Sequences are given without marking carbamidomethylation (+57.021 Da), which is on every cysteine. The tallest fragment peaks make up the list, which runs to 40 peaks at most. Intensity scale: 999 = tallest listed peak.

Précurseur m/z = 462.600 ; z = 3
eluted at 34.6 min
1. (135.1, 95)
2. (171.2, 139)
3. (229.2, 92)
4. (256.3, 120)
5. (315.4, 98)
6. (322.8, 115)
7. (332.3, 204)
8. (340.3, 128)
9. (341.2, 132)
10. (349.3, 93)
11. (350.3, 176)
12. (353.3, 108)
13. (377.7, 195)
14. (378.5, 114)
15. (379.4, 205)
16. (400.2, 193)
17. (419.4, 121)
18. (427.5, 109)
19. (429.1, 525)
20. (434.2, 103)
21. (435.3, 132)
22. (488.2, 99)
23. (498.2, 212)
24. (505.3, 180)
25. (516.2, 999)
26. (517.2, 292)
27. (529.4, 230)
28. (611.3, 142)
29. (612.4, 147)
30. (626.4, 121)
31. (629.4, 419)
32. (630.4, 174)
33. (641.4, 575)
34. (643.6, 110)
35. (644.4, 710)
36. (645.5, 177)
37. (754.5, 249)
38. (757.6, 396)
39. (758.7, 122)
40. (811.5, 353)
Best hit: HTNYLLDELK(+6.02)K(+6.02)
Probability correct: 99%
Also possible: none
Modified residues: a heavy SILAC label on K10 and a heavy SILAC label on K11; Chemical formula: C50[13C]12H100N16O19; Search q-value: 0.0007; Species: Saccharomyces cerevisiae; Measured neutral mass: 1384.778 Da
What each peak is:
  516.2 b4
  644.4 y5
  429.1 b7 2+
  629.4 b5
  757.6 y6
  517.2 b4 iso1
  529.4 y4
  498.2 b4-H2O
  379.4 y6 2+
  400.2 y3
  645.5 y5 iso1
  630.4 b5 iso1
  611.3 b5-H2O
  758.7 y6 iso1
  322.8 y5 2+
  353.3 b3
  488.2 a4
  315.4 b5 2+
  135.1 y1-H2O

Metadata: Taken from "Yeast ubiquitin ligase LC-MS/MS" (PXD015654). Material from Saccharomyces cerevisiae was analysed. Sample details: material: cells; medium: synthetic complete medium (SILAC light/heavy); time: early logarithmic phase. Digestion was done with trypsin. Instrument used: LTQ Orbitrap Velos. Fragmentation used: CID. Expect fragment mass errors of up to 0.5 m/z.